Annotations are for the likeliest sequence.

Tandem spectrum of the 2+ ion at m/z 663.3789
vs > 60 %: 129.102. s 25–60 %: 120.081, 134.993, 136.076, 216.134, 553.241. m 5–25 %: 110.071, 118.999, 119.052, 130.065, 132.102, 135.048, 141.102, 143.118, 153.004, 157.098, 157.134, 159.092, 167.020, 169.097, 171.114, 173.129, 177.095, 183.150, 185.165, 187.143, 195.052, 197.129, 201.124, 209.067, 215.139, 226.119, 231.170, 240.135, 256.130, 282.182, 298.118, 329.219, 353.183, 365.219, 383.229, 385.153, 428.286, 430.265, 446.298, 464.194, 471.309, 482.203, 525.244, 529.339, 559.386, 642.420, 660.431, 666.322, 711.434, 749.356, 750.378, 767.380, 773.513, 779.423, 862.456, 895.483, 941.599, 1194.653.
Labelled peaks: 132.102 (y1+ +L) | 231.170 (y2+ +V) | 446.298 (y4+ +SK) | 559.386 (y5+ +I) | 660.431 (y6+ +T) | 773.513 (y7+ +L) | 941.599 (y9+ +PA) | 471.309 (y9++) | 298.118 (b2+ +[Gln->pyro-Glu]-QW) | 385.153 (b3+ +S) | 482.203 (b4+ +P) | 553.241 (b5+ +A) | 666.322 (b6+ +L) | 767.380 (b7+ +T) | 1194.653 (b11+) | 428.286 (y4-H2O+) | 642.420 (y6-H2O+) | 464.194 (b4-H2O+) | 749.356 (b7-H2O+) | 862.456 (b8-H2O+) | 525.244 (a5+) | 256.130 (SPA internal) | 282.182 (PAL internal) | 329.219 (ISK internal) | 383.229 (PALT internal) | 430.265 (TISK internal) | 159.092 (imm. W)
Sequence: [Gln->pyro-Glu]-QWSPALTISKVL
Certainty: 99%
Lower-ranked matches: -
Mass error: +3.1 ppm | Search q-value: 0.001 | Observed mass: 1324.743 Da | Order not fixed by the main ion series: Q1-W2, S9-K10

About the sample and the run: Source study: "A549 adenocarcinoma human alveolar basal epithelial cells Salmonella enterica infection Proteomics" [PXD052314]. Species listed for the study: Escherichia coli and Homo sapiens. A549 cells infected with Salmonella enterica; MAPP proteasome-peptide isolation, proteasome pull-down and whole-cell extract; trypsin digestion for shotgun; label-free LC-MS/MS on Orbitrap Exploris 480. Experimental condition: strain: A549; material: cells. Was there a digestion step? No, the peptides were measured without protease treatment. MS instrument: Orbitrap Exploris 480 | fragmentation: HCD.